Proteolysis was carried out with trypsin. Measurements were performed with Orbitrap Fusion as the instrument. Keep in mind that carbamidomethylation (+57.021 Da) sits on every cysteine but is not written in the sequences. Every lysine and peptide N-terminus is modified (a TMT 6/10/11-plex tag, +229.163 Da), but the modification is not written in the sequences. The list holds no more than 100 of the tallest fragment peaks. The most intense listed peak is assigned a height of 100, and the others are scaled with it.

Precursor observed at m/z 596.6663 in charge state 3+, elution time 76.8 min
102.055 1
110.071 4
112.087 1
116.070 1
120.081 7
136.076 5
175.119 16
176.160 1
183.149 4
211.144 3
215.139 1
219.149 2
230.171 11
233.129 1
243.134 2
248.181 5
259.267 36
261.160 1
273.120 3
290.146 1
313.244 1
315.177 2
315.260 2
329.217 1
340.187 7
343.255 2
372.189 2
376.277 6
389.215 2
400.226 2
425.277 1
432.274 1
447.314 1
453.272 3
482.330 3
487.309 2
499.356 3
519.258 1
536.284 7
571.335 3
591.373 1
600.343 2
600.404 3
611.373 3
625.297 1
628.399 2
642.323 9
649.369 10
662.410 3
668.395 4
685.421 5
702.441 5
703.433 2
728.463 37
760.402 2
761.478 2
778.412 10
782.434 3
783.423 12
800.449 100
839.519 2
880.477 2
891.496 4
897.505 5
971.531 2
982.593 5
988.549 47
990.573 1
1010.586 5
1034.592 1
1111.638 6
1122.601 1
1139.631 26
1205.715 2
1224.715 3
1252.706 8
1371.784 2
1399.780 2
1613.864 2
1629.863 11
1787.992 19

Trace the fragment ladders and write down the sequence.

From precursor m/z 596.6663 and charge 3+, the neutral mass comes to 1786.977 Da.

y series read C-terminus first; origin at water plus a proton (19.018):
y1 175.119: +156.101 = R
y2 290.146: +115.027 = D
y3 389.215: +99.069 = V
y4 536.284: +147.069 = F
y5 649.369: +113.085 = L/I
y6 778.412: +129.043 = E
y7 891.496: +113.084 = L/I
y8 988.549: +97.053 = P
From the last y ion to the whole peptide (MH+): 799.44 = an unread stretch

b ladder (N-terminus first), start = proton (1.007):
b1 343.255: +342.248 = L/I with the terminal +229.16
b2 499.356: +156.101 = R
b3 628.399: +129.043 = E
b4 685.421: +57.022 = G
b5 800.449: +115.028 = D
b6 897.505: +97.056 = P
b7 1010.586: +113.081 = L/I
b8 1139.631: +129.045 = E
b9 1252.706: +113.075 = L/I
b10 1399.780: +147.074 = F
b12 1613.864: +214.084 = tentatively D + V, order unknown
From the final b ion to the full peptide (MH+, water subtracted): 156.11 = R

For the matched peptide, IREGDPLEIFVDR, the calculated mass is 1786.978 Da. Caveat: nothing in these steps tells L from I.

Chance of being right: 0.99
Marked peaks:
102.055: imm. E
112.087: imm. R-NH3
120.081: imm. F
175.119: y1
183.149: internal PL-CO
211.144: internal PL
215.139: internal LE-CO
230.171: tag ion
243.134: internal LE
261.160: internal IF
273.120: y2-NH3
290.146: y2
315.260: a1
340.187: internal PLE
343.255: b1
372.189: y3-NH3
389.215: y3
453.272: internal PLEI
482.330: b2-NH3
499.356: b2
519.258: y4-NH3
536.284: y4
600.343: internal PLEIF
600.404: a3
611.373: b3-NH3
628.399: b3
649.369: y5
668.395: b4-NH3
685.421: b4
760.402: y6-H2O
778.412: y6
782.434: b5-H2O
783.423: b5-NH3
800.449: b5
880.477: b6-NH3
891.496: y7
897.505: b6
971.531: y8-NH3
982.593: a7
988.549: y8
1010.586: b7
1111.638: a8
1122.601: b8-NH3
1139.631: b8
1224.715: a9
1252.706: b9
1371.784: a10
1399.780: b10
1613.864: b12
1787.992: parent